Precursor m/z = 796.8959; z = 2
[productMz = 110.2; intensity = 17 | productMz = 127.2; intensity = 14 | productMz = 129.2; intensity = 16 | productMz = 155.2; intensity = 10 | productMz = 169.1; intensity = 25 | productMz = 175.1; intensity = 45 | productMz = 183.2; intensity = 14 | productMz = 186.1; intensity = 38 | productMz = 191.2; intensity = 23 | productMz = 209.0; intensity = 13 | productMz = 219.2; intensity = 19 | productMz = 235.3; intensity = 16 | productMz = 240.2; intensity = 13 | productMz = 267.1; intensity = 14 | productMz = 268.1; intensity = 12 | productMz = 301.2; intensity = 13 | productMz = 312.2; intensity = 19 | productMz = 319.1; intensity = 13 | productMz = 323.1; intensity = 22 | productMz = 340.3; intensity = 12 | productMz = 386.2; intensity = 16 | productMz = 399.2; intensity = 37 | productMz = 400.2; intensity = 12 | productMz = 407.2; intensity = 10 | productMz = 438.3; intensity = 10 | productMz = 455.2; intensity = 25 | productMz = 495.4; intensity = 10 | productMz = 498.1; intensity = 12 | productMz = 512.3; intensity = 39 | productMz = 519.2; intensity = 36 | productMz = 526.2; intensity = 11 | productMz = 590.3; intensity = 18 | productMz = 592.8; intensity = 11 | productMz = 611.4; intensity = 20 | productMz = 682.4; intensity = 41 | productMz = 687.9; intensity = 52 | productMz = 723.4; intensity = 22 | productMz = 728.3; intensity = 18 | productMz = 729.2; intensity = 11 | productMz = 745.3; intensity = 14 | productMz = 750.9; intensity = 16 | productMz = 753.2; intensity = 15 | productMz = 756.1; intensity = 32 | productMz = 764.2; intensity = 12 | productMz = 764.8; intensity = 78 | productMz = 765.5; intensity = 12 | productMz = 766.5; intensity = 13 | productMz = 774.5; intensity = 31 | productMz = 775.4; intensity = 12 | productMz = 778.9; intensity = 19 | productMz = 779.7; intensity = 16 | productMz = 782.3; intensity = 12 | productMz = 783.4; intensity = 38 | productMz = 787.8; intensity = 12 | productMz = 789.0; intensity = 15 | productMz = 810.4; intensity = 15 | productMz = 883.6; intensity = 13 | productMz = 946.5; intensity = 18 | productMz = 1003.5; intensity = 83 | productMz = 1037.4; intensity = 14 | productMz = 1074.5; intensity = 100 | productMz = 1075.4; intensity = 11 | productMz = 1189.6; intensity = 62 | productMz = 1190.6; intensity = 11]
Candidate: M(+15.99)AK(+57.02)DAGYTAVISHR (probable)
Theoretical neutral mass: 1591.7777 Da | Precursor error: -0.3 ppm | Intensity explained: 52% | Precursor neutral mass: 1591.777 Da | Stretches of unproven order: none
Interpreted peaks: 110.2 imm. H, 175.1 y1, 219.2 b2, 312.2 y2, 386.2 b3-H2O, 399.2 y3, 400.2 y3 M+1, 512.3 y4, 519.2 b4, 590.3 b5, 611.4 y5, 682.4 y6, 687.9 y12^2, 723.4 y13^2, 782.3 a7, 783.4 y7, 787.8 prec-H2O^2, 810.4 b7, 946.5 y8, 1003.5 y9, 1074.5 y10, 1075.4 y10 M+1, 1189.6 y11, 1190.6 y11 M+1

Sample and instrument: Sample from Salmonella phage SPN3US. Experimental condition: material: cells; medium: M9CA medium with glucose. Digested with trypsin. MS used: Orbitrap Fusion Lumos. Fragment m/z values are accurate only to about 0.5.